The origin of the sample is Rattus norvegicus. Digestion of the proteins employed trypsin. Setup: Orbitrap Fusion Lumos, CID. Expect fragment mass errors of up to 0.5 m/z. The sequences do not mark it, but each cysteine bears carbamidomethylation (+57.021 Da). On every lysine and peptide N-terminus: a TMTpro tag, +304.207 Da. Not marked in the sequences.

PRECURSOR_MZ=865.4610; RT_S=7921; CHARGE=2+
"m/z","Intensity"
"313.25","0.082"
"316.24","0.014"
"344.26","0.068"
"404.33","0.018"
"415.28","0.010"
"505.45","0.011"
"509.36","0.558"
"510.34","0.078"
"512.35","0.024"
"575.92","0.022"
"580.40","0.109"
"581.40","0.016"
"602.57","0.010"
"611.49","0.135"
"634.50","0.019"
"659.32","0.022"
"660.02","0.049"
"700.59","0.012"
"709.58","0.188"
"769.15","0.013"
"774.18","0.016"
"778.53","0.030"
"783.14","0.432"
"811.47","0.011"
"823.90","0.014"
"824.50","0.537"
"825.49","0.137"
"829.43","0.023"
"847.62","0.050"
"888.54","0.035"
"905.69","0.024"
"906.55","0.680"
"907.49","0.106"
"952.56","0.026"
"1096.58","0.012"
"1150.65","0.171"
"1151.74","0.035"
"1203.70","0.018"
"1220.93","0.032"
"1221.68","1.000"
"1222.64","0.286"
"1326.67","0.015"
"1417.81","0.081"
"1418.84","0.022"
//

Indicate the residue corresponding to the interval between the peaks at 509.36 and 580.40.
With a residue mass of 71.04, alanine (A) matches the gap of 71.04.

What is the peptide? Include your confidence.
VTEGSQPFAPVFF 0.99

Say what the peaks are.
313.25: y2 | 509.36: y4 | 580.40: y5 | 824.50: y7 | 952.56: y8 | 404.33: b1 | 778.53: b5 | 906.55: b6 | 1150.65: b8 | 1221.68: b9 | 1417.81: b11 | 888.54: b6-H2O | 1203.70: b9-H2O | 510.34: y4 13C | 581.40: y5 13C | 825.49: y7 13C | 907.49: b6 13C | 1151.74: b8 13C | 1222.64: b9 13C | 1418.84: b11 13C